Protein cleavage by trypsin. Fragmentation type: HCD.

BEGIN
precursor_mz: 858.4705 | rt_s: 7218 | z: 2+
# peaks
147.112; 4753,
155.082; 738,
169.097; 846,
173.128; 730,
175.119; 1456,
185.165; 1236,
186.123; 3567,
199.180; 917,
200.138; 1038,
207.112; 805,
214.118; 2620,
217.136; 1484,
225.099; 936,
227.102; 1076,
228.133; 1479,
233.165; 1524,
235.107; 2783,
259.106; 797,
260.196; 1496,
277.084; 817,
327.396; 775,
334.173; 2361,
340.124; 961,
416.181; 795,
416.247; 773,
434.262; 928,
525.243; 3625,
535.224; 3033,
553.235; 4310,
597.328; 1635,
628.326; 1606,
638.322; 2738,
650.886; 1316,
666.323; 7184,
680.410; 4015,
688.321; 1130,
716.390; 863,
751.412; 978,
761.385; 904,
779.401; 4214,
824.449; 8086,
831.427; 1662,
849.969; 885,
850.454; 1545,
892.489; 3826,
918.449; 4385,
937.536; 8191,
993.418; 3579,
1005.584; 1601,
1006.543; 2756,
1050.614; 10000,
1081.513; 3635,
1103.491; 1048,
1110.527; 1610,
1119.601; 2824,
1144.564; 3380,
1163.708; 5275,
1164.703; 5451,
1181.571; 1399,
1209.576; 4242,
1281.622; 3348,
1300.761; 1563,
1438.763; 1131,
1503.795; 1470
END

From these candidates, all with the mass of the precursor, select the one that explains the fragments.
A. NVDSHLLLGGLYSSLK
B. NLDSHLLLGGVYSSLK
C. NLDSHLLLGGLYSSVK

Final answer: A, NVDSHLLLGGLYSSLK. Matched b and y ions per candidate: 18 for A, 6 for B and 2 for C.

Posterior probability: 99%
Peak identities: y1 147.11, a2 186.12, b2 214.12, internal SH 225.10, internal LGG 228.13, y2 260.20, internal GLY 334.17, internal DSH 340.12, b4 416.18, y4-H2O 416.25, y4 434.26, a5 525.24, b5-H2O 535.22, b5 553.24, y5 597.33, a6 638.32, y12²⁺ 650.89, b6 666.32, a7 751.41, b7-H2O 761.39, b7 779.40, y8 824.45, precursor-NH3²⁺ 849.97, b8 892.49, y9 937.54, b10 1006.54, y10 1050.61, b11 1119.60, y11 1163.71, y11+i 1164.70, y12 1300.76